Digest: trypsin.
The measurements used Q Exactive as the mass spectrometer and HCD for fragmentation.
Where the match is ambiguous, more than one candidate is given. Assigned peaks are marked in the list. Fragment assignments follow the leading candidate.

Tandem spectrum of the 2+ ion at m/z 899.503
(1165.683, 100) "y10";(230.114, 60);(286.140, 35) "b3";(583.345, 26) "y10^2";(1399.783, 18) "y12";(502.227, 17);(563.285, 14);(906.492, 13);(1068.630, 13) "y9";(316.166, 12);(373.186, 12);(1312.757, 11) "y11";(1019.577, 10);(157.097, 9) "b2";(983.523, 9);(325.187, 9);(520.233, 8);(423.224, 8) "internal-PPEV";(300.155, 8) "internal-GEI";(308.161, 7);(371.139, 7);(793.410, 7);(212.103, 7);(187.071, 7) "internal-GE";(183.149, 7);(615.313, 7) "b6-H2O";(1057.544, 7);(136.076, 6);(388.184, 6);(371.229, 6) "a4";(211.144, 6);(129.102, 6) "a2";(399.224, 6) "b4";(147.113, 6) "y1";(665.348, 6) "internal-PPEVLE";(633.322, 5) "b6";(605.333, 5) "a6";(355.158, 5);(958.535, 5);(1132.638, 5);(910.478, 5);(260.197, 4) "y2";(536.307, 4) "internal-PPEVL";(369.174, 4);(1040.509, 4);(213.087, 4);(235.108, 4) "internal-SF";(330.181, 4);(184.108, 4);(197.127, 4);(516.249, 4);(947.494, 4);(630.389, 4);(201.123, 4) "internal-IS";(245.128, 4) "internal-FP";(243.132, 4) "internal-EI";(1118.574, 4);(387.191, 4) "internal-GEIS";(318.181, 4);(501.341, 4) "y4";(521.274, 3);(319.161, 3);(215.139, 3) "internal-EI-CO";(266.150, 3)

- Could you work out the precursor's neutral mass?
  Subtract 1.00728 from the m/z and multiply the result by 2: 1796.991 Da.

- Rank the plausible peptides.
  VGEISFPPEVLEQIIK (prob. 0.99)

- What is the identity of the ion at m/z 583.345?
  That's y10^2 at m/z 583.345, in other words the last 10 residues (PPEVLEQIIK), charge 2+.

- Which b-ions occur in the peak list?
  b2, b3, b4 and b6.